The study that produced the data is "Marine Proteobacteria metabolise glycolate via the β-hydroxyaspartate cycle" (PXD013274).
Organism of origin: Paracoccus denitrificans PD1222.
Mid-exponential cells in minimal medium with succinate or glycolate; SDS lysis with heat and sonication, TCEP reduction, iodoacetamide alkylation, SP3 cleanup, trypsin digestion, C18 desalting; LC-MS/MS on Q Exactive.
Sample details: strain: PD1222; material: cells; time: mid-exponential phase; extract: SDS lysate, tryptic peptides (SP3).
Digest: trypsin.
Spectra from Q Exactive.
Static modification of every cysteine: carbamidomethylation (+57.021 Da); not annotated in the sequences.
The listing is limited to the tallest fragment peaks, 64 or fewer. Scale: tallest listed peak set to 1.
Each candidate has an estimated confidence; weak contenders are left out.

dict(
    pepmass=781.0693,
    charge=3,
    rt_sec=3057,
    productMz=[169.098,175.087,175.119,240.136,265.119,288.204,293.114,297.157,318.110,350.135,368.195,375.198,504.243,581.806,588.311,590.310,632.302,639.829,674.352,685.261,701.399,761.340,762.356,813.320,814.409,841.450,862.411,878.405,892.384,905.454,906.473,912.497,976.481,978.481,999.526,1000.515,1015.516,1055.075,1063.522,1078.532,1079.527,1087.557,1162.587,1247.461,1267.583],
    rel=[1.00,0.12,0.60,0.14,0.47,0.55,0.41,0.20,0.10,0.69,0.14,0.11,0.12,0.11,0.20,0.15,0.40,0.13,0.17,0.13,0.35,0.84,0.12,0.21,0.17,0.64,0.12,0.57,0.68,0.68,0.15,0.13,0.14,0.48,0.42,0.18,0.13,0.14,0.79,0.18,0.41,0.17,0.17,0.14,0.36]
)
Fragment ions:
  175.119 y(1) +R
  588.311 y(5)
  701.399 y(6) +L
  905.454 y(8) +GM[Oxidation]
  976.481 y(9) +A
  1063.522 y(10) +S
  1162.587 y(11) +V
  581.806 y(11)^2+
  169.098 b(2) +AP
  240.136 b(3) +A
  368.195 b(4) +Q
  906.473 b(9)
  590.310 b(12)^2+ +ATT
  841.450 y(8)-CH4SO
  912.497 y(9)-CH4SO
  999.526 y(10)-CH4SO
  1078.532 y(21)-NH3^2+
  674.352 b(14)-H2O^2+
  297.157 internal PAQ
Best match: APAQVERPGATTVSAGM[Oxidation]LNDIAR
How sure: secure
Mods: oxidation on M17; Bond coverage: 11 of 22; Species: Paracoccus denitrificans; Residues whose order the peaks leave open: A1-P2, V5-G9, A10-T12, G16-M17, N19-A22